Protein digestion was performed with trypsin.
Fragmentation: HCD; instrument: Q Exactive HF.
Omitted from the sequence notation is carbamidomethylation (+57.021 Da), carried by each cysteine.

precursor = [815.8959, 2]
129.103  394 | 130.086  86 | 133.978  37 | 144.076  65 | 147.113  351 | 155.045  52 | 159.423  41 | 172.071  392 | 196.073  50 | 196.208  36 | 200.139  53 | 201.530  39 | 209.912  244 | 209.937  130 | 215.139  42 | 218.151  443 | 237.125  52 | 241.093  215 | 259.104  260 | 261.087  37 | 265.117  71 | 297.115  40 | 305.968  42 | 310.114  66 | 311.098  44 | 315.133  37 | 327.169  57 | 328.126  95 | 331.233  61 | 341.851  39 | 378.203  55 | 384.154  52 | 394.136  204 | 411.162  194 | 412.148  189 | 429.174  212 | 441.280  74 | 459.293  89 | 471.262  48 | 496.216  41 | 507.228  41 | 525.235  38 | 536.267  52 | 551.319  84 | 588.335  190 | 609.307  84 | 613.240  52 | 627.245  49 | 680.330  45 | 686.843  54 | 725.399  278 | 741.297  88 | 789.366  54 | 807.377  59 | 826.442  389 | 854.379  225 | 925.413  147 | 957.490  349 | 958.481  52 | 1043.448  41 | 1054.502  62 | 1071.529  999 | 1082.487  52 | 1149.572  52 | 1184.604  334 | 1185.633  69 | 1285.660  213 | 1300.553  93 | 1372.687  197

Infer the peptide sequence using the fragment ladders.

For the precursor at m/z 815.8959 in charge state 2+, the neutral mass is 1629.777 Da.

Reading the y ions from the C-terminus, with water plus a proton (19.018) as the start:
y1 147.113: +128.095 = K
y2 218.151: +71.038 = A
y3 331.233: +113.082 = L/I
y4 459.293: +128.060 = Q
y5 588.335: +129.042 = E
y6 725.399: +137.064 = H
y7 826.442: +101.043 = T
y8 957.490: +131.048 = M
y9 1071.529: +114.039 = N
y10 1184.604: +113.075 = L/I
y11 1285.660: +101.056 = T
y12 1372.687: +87.027 = S
Intact peptide (MH+) less the final y ion: 258.10 = possibly E + E

Beginning at a proton (1.007), read the b ions from the N-terminus:
b2 172.071: +171.064 = a mass that would fit G + N
b3 259.104: +87.033 = S
b(n) 1043.448: +784.344 = an unread stretch
b(n) 1300.553: +257.105 = a mass that would fit A + W, or E + Q
Spacing between the final b ion and MH+ minus water: 312.22 = possibly R + R

That gives <171.064>SSTLNMTHEQLAK; these steps do not settle the rest. L is written for L/I.

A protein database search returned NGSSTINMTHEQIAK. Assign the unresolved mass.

171.064: NG, 171.064 by calculation
Peptide mass: 1629.778 Da (calculated).

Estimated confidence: 99%
Ion assignments: 147.113 (y1 +K), 218.151 (y2 +A), 331.233 (y3 +I), 459.293 (y4 +Q), 588.335 (y5 +E), 725.399 (y6 +H), 826.442 (y7 +T), 957.490 (y8 +M), 1071.529 (y9 +N), 536.267 (y9^2+), 1184.604 (y10 +I), 1285.660 (y11 +T), 1372.687 (y12 +S), 686.843 (y12^2+), 172.071 (b2 +NG), 259.104 (b3 +S), 1043.448 (b10), 1300.553 (b12 +EQ), 129.103 (y1-H2O), 130.086 (y1-NH3), 200.139 (y2-H2O), 441.280 (y4-H2O), 1054.502 (y9-NH3), 155.045 (b2-NH3), 241.093 (b3-H2O), 328.126 (b4-H2O), 429.174 (b5-H2O), 144.076 (a2), 807.377 (parent-NH3^2+), 215.139 (internal-TI), 496.216 (internal-THEQ)